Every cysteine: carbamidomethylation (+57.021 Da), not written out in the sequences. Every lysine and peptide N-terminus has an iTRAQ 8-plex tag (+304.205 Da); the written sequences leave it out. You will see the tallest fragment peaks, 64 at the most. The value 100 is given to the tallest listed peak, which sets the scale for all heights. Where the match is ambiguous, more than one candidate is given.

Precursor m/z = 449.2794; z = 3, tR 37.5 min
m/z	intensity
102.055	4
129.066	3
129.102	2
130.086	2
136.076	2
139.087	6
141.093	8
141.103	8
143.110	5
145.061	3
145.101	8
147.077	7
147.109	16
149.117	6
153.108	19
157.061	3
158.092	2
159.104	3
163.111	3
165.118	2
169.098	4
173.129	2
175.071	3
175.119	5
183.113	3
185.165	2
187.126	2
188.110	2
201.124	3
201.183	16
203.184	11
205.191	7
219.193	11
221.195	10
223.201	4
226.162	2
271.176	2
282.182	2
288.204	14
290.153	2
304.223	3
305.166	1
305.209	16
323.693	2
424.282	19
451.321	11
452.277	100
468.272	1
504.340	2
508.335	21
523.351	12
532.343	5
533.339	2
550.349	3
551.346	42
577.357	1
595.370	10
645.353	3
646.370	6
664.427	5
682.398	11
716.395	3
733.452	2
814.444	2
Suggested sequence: FVLSSGK
ID confidence: near certain, 99%
Mods: only the fixed ones | Molecular formula: C48[13C]14H104N14[15N]2O16 | Mass error: -4.7 ppm | Share of listed intensity explained: 56% | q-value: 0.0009 | Neutral mass: 1344.816 Da | Order taken from the database: none
What each peak is: 145.061 [internal SG], 147.077 [internal SS-CO], 157.061 [internal SS-H2O], 173.129 [internal LS-CO], 175.071 [internal SS], 183.113 [internal LS-H2O], 201.124 [internal LS], 226.162 [y1²⁺], 305.209 [tag ion], 424.282 [a1], 451.321 [y1], 452.277 [b1], 508.335 [y2], 523.351 [a2], 533.339 [b2-H2O], 551.346 [b2], 577.357 [y3-H2O], 595.370 [y3], 664.427 [b3], 682.398 [y4], 733.452 [b4-H2O]

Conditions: The origin of the sample is Capra hircus. Sample conditions: strain: Anhui white goat; material: ovary; itraq mix: prepubertal and pubertal ovaries. Digest: trypsin. Instrument = Q Exactive HF.